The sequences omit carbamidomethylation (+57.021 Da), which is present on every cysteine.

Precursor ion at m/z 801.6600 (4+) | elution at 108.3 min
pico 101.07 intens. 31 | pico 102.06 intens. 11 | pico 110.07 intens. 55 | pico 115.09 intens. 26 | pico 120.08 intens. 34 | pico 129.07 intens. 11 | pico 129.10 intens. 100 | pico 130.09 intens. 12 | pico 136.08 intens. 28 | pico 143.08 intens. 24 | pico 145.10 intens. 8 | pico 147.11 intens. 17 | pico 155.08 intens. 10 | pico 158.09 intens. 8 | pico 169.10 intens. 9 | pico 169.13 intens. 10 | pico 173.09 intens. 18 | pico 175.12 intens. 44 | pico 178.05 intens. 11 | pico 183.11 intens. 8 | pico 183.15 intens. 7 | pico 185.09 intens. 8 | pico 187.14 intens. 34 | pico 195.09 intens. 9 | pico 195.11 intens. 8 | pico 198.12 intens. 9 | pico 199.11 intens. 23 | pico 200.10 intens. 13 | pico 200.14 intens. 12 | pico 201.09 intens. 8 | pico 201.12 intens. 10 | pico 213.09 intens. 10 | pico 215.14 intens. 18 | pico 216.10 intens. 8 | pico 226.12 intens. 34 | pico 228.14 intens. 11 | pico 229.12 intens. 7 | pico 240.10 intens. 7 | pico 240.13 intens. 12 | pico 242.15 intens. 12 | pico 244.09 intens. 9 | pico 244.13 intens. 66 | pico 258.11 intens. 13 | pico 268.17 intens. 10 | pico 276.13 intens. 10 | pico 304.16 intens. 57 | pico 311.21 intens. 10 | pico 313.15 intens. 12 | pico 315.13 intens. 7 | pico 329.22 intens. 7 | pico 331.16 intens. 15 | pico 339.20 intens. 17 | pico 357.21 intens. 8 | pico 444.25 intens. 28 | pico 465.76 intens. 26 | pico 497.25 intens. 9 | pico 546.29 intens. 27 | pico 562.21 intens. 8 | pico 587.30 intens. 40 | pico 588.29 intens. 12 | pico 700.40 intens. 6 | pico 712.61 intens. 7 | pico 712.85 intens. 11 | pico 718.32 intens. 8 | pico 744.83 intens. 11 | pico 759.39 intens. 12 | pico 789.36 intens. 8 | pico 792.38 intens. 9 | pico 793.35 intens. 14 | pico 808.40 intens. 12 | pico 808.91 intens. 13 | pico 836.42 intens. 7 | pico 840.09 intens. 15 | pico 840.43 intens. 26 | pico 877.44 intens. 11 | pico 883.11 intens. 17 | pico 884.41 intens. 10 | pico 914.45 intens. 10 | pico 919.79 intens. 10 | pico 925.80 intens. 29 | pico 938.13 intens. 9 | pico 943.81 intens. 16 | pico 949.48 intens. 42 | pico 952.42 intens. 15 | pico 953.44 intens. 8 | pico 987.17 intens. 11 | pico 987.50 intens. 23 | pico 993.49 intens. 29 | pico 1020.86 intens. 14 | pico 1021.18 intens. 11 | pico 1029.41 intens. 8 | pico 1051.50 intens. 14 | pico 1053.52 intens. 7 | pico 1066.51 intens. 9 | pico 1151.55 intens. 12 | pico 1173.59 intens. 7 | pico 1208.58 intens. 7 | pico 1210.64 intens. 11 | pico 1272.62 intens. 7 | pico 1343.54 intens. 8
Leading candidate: AATLAQELEKFNRDQKADQDRLDLEER with an M+1 precursor 0.90
Modifications: none; Formula: C134H220N42O49; Cleavages seen: 14 of 26; Protein match: Structural maintenance of chromosomes protein 1A (SMC1A, Q14683); Protein positions: 386-412
Fragment ions: 244.13 is b(3), 304.16 is y(2), 175.12 is y(1), 949.48 is y(23)+++, 587.30 is y(9)++, 120.08 is F immonium, 226.12 is b(3)-H2O, 101.07 is Q immonium, 925.80 is y(22)+++, 546.29 is y(4), 115.09 is a(2), 465.76 is y(7)++, 840.43 is y(20)+++ 13C, 143.08 is b(2), 987.50 is y(24)+++ 13C, 339.20 is b(4)-H2O, 883.11 is y(21)+++, 840.09 is y(20)+++, 331.16 is y(5)++, 1020.86 is y(25)+++, 759.39 is y(18)+++, 808.40 is y(13)++, 987.17 is y(24)+++, 102.06 is E immonium, 357.21 is b(4), 158.09 is y(1)-NH3, 1173.59 is y(9), 329.22 is a(4), 315.13 is int ADQ

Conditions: Sample origin: Homo sapiens. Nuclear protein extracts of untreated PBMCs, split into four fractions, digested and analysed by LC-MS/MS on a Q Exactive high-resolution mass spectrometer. Sample conditions: material: peripheral blood mononuclear cells; treatment: untreated control; extract: nuclear proteins; method: Q Exactive LC-MS/MS. The protease here was trypsin. MS2 fragmentation method: HCD.